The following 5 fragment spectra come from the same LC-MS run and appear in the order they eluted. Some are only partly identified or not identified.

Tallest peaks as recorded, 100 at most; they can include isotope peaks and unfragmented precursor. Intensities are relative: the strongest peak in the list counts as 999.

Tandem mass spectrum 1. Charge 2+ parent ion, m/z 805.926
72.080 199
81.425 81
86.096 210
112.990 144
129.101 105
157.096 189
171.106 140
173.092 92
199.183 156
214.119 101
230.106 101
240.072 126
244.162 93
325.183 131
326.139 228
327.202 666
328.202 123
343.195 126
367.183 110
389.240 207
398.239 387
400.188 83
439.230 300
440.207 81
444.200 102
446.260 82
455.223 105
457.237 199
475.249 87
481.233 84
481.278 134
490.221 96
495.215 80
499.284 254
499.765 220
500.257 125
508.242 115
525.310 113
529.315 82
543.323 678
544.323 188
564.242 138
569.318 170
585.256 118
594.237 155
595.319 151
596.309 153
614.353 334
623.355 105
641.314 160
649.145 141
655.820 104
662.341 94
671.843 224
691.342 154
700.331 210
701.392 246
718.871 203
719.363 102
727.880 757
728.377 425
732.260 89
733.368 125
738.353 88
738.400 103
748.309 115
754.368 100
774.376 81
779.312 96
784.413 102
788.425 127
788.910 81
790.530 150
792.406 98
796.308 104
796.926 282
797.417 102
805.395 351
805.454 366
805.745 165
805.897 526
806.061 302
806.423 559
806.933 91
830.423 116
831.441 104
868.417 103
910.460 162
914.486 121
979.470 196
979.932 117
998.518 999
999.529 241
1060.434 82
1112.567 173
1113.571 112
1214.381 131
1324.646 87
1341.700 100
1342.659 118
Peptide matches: {"(carb)-IIGATNPAESAPGTIR": 0.90}
Residues whose order the peaks leave open: I2-G3, P7-E9, S10-A11, P12-R16
Fragment ions:
543.323: y5
701.392: y7
998.518: y10
499.765: y10 2+
1112.567: y11
727.880: y15 2+
157.096: b1
327.202: b3
398.239: b4
499.284: b5
910.460: b9
525.310: y5-H2O
1324.646: y14-NH3
718.871: y15-H2O 2+
719.363: y15-NH3 2+
481.278: b5-H2O
595.319: b6-H2O
129.101: a1
796.926: precursor-H2O 2+
797.417: precursor-NH3 2+
173.092: internal AT
343.195: internal IGAT
86.096: Imm-L/I
328.202: b3 M+1
544.323: y5 M+1
728.377: y15 2+ M+1
999.529: y10 M+1
1113.571: y11 M+1

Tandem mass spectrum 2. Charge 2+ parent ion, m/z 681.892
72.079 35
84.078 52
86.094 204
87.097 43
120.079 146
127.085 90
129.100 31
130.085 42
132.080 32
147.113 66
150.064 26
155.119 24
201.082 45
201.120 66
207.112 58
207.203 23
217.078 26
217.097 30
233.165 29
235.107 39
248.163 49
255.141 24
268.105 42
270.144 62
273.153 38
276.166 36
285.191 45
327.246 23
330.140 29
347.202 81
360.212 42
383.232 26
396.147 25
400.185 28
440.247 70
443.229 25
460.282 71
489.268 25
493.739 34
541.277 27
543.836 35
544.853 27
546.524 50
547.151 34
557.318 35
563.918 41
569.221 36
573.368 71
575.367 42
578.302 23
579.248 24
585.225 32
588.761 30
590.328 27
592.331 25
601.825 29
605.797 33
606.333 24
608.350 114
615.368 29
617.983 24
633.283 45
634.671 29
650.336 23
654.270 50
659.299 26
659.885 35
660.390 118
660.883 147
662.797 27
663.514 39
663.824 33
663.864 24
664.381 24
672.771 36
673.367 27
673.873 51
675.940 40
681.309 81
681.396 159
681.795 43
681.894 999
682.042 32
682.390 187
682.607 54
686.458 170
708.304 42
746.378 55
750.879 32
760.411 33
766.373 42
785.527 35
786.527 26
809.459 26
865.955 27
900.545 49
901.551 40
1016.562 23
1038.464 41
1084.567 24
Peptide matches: {"FSGK(carb)DVILIATR": 0.90}
Residues whose order the peaks leave open: G3-K4, T11-R12
Fragment ions:
276.166: y2
347.202: y3
460.282: y4
573.368: y5
686.458: y6
785.527: y7
900.545: y8
608.350: y11 2+
235.107: b2
1016.562: b9
217.097: b2-H2O
659.299: b6-H2O
207.112: a2
673.367: precursor-NH3 2+
72.079: Imm-V
86.094: Imm-L/I
120.079: Imm-F
87.097: Imm-L/I M+1
786.527: y7 M+1
901.551: y8 M+1

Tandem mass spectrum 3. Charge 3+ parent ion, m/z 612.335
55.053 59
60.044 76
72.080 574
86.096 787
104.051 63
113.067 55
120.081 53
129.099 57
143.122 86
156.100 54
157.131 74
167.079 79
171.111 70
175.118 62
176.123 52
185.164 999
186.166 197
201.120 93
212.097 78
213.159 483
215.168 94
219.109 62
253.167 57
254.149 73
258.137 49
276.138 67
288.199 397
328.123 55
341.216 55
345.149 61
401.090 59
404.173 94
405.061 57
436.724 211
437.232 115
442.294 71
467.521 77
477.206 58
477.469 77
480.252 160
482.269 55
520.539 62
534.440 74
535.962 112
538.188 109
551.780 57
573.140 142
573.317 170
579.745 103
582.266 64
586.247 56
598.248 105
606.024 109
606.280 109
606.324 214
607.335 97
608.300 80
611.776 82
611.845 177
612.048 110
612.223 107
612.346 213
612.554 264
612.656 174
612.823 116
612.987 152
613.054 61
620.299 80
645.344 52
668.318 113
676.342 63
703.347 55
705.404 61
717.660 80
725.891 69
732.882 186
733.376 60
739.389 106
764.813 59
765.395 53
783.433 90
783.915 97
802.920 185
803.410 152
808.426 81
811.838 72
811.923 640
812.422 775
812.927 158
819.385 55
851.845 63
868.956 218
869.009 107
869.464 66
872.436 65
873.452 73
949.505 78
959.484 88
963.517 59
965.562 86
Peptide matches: not identified

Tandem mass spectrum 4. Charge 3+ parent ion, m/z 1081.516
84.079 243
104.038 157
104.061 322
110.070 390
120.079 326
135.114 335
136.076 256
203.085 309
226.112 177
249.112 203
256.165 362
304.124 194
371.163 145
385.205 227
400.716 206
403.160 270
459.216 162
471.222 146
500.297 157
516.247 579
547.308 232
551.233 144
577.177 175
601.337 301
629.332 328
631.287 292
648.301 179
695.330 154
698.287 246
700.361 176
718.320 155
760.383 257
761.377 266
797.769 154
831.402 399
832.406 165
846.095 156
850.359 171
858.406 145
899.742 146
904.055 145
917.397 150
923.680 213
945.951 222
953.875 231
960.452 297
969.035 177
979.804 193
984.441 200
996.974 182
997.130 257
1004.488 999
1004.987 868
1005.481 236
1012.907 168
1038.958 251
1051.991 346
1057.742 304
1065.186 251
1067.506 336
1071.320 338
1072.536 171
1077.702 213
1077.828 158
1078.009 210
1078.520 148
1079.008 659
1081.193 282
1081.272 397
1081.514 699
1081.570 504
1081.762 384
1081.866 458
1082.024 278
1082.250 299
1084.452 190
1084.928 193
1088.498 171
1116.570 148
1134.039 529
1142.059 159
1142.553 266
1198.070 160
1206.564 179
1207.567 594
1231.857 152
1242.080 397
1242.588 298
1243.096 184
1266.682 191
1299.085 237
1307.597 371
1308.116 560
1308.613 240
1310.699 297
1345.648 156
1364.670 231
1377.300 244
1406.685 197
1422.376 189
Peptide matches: {"LAAMEIMAEQFPGAFAGYSLQVMESHQASK": 0.90}
Termini: one end was not made by the enzyme
Residues whose order the peaks leave open: L1-A3, M4-E5, P12-V22, M23-K30
Fragment ions:
917.397: y8
459.216: y8 2+
1004.488: y19 2+
1078.009: y20 2+
1142.059: y21 2+
1206.564: y22 2+
1242.080: y23 2+
1307.597: y24 2+
256.165: b3
516.247: b5
629.332: b6
760.383: b7
831.402: b8
960.452: b9
1088.498: b10
1198.070: y22-NH3 2+
1299.085: y24-NH3 2+
601.337: a6
1081.514: precursor 3+
403.160: internal AAME
84.079: Imm-K-NH3
110.070: Imm-H
120.079: Imm-F
136.076: Imm-Y
832.406: b8 M+1
1004.987: y19 2+ M+1
1005.481: y19 2+ M+2
1078.520: y20 2+ M+1
1142.553: y21 2+ M+1
1242.588: y23 2+ M+1
1243.096: y23 2+ M+2

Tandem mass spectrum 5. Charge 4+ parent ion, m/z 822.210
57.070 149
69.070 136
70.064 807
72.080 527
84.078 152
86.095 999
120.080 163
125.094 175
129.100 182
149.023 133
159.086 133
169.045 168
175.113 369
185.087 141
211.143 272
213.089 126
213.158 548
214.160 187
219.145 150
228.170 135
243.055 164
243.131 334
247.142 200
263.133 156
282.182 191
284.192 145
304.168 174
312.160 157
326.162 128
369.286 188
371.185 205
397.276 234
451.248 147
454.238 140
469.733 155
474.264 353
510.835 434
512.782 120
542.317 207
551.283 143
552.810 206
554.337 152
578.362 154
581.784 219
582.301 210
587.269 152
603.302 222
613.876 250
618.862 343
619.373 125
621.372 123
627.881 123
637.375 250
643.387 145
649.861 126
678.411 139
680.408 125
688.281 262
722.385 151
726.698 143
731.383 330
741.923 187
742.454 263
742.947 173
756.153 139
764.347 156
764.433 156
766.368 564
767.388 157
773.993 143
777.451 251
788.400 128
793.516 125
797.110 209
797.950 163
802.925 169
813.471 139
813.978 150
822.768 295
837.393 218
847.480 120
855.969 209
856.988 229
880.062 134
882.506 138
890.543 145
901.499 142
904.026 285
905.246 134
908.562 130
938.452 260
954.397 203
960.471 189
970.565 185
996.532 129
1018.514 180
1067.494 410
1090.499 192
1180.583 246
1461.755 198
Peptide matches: {"VIALK(carb)PKNLSFVEAASLPLAIETAYEGLER": 0.50, "VIALKPK(carb)NLSFVEAASLPLAIETAYEGLER": 0.35, "none of these": 0.15}
The doubt is over which residue is modified.
Fragment ions, assuming the first:
474.264: y4
603.302: y5
766.368: y6
837.393: y7
938.452: y8
469.733: y8 2+
1067.494: y9
1180.583: y10
1461.755: y13
731.383: y13 2+
213.158: b2
284.192: b3
397.276: b4
793.516: b7
510.835: b9 2+
554.337: b10 2+
627.881: b11 2+
741.923: b13 2+
777.451: b14 2+
542.317: b15 3+
581.784: y10-H2O 2+
722.385: y13-H2O 2+
890.543: b8-NH3
618.862: b11-H2O 2+
619.373: b11-NH3 2+
847.480: b16-H2O 2+
904.026: b17-H2O 2+
369.286: a4
211.143: internal LP
243.131: internal IE
247.142: internal FV
282.182: internal PLA
70.064: Imm-P
72.080: Imm-V
86.095: Imm-L/I
120.080: Imm-F
214.160: b2 M+1

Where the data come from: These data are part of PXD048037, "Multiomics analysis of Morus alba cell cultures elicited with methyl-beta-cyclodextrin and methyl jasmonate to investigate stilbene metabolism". Sample origin: Morus alba. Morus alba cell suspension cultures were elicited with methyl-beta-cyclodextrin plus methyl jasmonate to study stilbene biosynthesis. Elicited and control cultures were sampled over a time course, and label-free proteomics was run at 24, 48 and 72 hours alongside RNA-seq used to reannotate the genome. Proteins were cut into peptides with trypsin. Measured on 6550 iFunnel Q-TOF LC/MS (CID).